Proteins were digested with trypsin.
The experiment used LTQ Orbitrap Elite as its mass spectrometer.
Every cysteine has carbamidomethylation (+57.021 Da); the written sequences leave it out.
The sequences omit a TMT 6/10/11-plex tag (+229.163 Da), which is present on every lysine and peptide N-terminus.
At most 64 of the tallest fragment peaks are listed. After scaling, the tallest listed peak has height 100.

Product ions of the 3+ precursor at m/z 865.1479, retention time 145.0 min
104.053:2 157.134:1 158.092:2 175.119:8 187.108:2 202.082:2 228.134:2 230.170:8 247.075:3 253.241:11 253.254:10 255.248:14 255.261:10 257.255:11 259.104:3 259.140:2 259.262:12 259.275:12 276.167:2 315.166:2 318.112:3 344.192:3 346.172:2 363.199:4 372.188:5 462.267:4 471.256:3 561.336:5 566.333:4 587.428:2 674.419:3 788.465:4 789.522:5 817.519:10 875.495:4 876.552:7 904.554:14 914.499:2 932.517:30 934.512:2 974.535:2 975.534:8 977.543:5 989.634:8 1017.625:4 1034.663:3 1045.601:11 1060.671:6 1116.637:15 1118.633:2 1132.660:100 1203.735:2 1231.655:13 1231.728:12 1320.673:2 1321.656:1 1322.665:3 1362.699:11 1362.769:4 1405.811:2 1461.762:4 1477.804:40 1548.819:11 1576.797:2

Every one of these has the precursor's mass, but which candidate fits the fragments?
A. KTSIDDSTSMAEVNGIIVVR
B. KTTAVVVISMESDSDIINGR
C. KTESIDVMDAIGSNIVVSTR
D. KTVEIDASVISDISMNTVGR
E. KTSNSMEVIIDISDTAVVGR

C fits best. b and y ions matched in the spectrum: 3 for A, 4 for B, 23 for C, 2 for D and 2 for E.

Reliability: high, 99%
Fragment ions: immonium M at 104.053 | y1-NH3 at 158.092 | y1 at 175.119 | internal VS at 187.108 | internal SN at 202.082 | internal NI at 228.134 | intact tag at 230.170 | internal MD at 247.075 | internal GSN at 259.104 | y2-NH3 at 259.140 | y2 at 276.167 | internal SNI at 315.166 | internal MDA at 318.112 | y3-NH3 at 346.172 | y3 at 363.199 | internal IGSN at 372.188 | y4 at 462.267 | y5 at 561.336 | b1 at 587.428 | y6 at 674.419 | y7 at 788.465 | a3 at 789.522 | b3 at 817.519 | y8 at 875.495 | a4 at 876.552 | b4 at 904.554 | y9-H2O at 914.499 | y9 at 932.517 | a5 at 989.634 | b5 at 1017.625 | y10 at 1045.601 | y11 at 1116.637 | b6 at 1132.660 | a7 at 1203.735 | y12 at 1231.655 | b7 at 1231.728 | y13 at 1362.699 | b8 at 1362.769 | y14 at 1461.762 | b9 at 1477.804 | y15 at 1576.797